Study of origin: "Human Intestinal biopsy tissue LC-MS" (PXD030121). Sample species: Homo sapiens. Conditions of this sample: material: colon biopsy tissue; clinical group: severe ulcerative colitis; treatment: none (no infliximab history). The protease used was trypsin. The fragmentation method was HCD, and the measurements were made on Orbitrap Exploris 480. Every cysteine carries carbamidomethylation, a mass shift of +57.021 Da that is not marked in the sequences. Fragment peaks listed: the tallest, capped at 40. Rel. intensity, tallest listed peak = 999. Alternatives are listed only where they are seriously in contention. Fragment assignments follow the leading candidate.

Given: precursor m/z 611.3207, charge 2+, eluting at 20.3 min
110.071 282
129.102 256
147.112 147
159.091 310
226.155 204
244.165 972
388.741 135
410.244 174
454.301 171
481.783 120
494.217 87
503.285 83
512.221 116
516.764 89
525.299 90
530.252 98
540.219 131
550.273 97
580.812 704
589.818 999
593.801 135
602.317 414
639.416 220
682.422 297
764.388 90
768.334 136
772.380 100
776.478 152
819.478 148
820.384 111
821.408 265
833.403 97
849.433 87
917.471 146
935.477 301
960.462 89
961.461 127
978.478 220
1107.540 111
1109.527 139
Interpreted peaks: y2 at 244.165 | prec-H2O++ at 602.317 | imm. W at 159.091 | y6 at 682.422 | imm. H at 110.071 | y1-H2O at 129.102 | b8 at 978.478 | y2-H2O at 226.155 | y7++ at 410.244 | y4 at 454.301 | y7 at 819.478 | y1 at 147.112 | b6 at 768.334 | b4 at 540.219 | a4 at 512.221 | b8-H2O at 960.462 | y8++ at 503.285
Match: ESWHGK[Carbamyl]PLPK (0.80)
Observed mass: 1220.627 Da